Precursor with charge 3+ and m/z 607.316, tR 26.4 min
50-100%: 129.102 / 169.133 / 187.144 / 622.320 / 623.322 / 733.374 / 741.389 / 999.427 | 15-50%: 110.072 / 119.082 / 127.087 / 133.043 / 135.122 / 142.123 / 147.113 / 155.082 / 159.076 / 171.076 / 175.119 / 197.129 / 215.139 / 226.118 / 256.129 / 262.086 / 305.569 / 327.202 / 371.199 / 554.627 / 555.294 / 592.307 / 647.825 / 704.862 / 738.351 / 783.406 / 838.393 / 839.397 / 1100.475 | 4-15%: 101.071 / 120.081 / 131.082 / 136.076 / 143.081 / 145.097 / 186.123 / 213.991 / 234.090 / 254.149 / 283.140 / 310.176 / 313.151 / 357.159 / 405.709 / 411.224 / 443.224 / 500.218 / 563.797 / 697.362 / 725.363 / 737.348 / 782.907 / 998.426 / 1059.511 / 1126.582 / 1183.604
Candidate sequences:
#1 TGPVGPQGP[Oxidation]SGKP[Oxidation]GPEGLR (likely)
Identified fragments:
101.071,imm Q
131.082,a2
159.076,b2
175.119,y1
254.149,int. GPV
256.129,b3
283.140,int. GPQ
371.199,y7^2
554.627,y17^3
563.797,y11^2
592.307,y12^2
647.825,y13-NH3^2
704.862,y14^2
733.374,y15^2
741.389,y7
782.907,y16^2
783.406,y16^2+i
1126.582,y11
1183.604,y12

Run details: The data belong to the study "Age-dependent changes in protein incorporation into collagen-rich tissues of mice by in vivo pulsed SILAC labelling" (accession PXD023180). Taxonomy: Mus musculus. Sample conditions: treatment: pulsed SILAC heavy lysine diet. Protease for the digest: trypsin. Peptides were fragmented with HCD.